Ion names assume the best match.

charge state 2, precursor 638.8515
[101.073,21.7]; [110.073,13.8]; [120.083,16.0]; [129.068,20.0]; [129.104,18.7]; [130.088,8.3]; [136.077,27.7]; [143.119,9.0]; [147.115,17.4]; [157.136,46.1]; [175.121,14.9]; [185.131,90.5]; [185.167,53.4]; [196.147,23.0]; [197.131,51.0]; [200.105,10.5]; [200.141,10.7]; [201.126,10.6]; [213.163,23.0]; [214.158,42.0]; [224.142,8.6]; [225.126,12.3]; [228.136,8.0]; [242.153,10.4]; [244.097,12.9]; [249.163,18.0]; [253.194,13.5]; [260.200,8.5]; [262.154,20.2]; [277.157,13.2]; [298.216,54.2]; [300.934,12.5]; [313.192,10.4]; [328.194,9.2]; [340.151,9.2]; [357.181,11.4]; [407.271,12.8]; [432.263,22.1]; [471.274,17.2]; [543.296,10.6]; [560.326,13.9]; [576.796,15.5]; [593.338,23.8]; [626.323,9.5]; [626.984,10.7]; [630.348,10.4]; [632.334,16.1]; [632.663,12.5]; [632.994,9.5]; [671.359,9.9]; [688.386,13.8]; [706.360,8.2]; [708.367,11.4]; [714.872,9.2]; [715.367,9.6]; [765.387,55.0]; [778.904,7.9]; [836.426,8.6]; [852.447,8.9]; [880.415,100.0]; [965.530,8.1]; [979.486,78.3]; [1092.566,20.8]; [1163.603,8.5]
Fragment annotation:
147.12	y1
260.20	y2
407.27	y3
593.34	y5
708.37	y6
765.39	y7
880.42	y8
979.49	y9
1092.57	y10
1163.60	y11
185.13	b2
298.22	b3
129.10	y1-18
130.09	y1-17
157.14	a2
185.17	internal IV-28
213.16	internal IV
120.08	imm. F
Possible peptides:
1) LAIVDGN[+0.9840]GEFLK	firm
Formula: C58H93N13O19 | Explained intensity: 50% | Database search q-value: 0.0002 | Organism: Leuconostoc gasicomitatum | Observed mass: 1275.688 Da | Residues whose order the peaks leave open: G8-E9

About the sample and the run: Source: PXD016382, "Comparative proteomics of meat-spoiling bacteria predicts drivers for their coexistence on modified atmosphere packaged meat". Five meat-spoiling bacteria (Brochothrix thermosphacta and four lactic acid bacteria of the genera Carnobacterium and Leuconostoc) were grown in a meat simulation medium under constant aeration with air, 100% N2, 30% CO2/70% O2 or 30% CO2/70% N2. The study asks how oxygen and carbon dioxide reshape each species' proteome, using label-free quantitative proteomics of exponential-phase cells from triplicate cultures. Proteins were proteolysed with trypsin. Acquisition: HCD on Q Exactive HF-X.